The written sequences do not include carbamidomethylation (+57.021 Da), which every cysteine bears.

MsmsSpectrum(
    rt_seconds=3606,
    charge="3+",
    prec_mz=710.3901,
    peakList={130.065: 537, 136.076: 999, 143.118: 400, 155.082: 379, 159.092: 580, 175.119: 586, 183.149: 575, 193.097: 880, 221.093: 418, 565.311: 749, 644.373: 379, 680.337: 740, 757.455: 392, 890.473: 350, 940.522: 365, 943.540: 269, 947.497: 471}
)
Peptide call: KLIQDVWGIEGPIDAAFTR (prob. 0.90)
Monoisotopic mass: 2128.1317 Da
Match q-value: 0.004
From protein: Vitronectin (VTN, F6V881)
Measured neutral mass: 2128.148 Da
Labelled peaks:
155.082,internal-GP
159.092,imm. W
175.119,y1
565.311,y5
680.337,y6
890.473,y8
940.522,b8
947.497,y9

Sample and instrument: The sample originates from Equus caballus. Sample details: material: synovial fluid; health: healthy; collection: post mortem, abattoir; extract: ProteoMiner low-abundance protein enrichment, on-bead tryptic digest. Protease used: trypsin. The experiment used Q Exactive as its mass spectrometer.